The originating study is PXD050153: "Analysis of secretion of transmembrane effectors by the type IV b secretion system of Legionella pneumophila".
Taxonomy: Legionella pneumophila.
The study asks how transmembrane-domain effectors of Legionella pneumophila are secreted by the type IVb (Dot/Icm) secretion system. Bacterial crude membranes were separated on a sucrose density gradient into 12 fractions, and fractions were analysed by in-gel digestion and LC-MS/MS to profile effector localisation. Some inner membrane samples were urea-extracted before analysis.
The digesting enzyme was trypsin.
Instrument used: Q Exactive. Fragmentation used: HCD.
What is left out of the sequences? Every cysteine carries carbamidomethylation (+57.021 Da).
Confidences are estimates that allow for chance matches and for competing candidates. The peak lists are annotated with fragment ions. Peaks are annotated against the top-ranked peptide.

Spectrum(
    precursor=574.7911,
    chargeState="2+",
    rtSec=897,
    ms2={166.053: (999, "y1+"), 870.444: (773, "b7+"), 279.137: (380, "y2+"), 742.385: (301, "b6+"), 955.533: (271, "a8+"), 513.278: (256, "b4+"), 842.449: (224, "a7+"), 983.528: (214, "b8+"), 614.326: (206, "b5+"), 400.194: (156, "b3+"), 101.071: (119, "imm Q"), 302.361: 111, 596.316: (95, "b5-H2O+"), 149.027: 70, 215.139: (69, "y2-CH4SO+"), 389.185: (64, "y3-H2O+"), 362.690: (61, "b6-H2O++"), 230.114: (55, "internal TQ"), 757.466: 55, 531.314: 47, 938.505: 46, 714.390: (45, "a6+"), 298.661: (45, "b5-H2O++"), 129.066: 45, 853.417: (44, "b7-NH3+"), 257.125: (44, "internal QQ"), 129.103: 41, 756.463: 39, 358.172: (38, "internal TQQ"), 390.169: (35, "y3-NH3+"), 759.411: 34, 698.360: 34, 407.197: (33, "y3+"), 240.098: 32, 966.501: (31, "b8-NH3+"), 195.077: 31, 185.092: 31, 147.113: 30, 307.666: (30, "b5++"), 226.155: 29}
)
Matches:
* RQDITQQIM[+15.9949] | secure
Mods: oxidation on M9
Elemental formula: C46H81N15O17S
Precursor mass error: +1.8 ppm
Bonds covered: 6 of 8
Neutral mass: 1147.568 Da
Peptide ends: one end was not made by the enzyme